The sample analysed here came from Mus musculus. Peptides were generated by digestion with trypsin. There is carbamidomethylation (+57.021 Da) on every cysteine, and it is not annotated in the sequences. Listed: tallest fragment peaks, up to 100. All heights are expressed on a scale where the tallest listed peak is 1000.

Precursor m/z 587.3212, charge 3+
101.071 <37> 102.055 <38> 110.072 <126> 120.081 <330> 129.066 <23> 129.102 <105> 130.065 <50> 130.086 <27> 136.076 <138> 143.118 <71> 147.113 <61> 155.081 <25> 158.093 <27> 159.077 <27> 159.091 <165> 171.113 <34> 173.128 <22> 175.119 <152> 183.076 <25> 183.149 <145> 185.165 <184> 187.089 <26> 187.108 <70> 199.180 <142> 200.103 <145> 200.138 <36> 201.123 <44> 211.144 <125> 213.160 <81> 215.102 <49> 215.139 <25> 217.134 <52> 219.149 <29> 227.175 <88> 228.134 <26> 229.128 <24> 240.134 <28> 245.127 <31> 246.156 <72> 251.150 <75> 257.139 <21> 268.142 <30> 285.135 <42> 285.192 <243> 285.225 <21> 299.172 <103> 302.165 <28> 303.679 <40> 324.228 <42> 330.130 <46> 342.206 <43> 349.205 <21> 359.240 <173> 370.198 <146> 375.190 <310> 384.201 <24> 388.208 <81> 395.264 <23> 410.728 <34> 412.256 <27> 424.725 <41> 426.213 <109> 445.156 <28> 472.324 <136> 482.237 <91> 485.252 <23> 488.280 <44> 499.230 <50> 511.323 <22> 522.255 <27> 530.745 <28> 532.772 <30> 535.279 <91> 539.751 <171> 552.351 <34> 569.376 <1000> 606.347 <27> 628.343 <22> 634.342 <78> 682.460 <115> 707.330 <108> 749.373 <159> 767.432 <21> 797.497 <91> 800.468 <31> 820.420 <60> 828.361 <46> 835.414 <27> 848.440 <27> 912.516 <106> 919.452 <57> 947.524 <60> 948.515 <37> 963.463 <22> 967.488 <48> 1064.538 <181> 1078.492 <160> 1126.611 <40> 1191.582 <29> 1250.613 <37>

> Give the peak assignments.
y1 +R (175.119), y2 +A (246.156), y3 +I (359.240), y4 +I (472.324), y5 +P (569.376), y5++ (285.192), y6 +L (682.460), y8 +DD (912.516), y10 +DV (1126.611), b2 +HL (251.150), b3 +H (388.208), b4 +F (535.279), b4++ (268.142), b5 +V (634.342), b6 +D (749.373), b6++ (375.190), b7 +V (848.440), b7++ (424.725), b8 +D (963.463), b8++ (482.237), b9 +D (1078.492), b9++ (539.751), b10 +L (1191.582), y1-NH3 (158.093), y2-NH3 (229.128), y5-NH3 (552.351), b3-H2O (370.198), b9-H2O++ (530.745), a5 (606.347), internal LP-CO (183.149), internal VD-CO (187.108), internal II-CO (199.180), internal LP (211.144), internal VD (215.102), internal II (227.175), internal HF-CO (257.139), internal HF (285.135), internal LPI (324.228), internal DVD (330.130), internal HFV (384.201), internal PIIA (395.264), internal DVDD (445.156), internal HFVD (499.230), imm H (110.072), imm F (120.081)

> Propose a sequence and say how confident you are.
1) HLHFVDVDDLPIIAR, 99%

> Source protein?
von Willebrand factor A domain-containing protein 1 (Vwa1, Q8R2Z5), residues 189 to 203.

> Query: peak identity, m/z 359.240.
That peak, m/z 359.240, is y3: the last 3 residues (IAR), charge 1+.

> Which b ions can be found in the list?
b2, b3, b4, b5, b6, b7, b8, b9 and b10.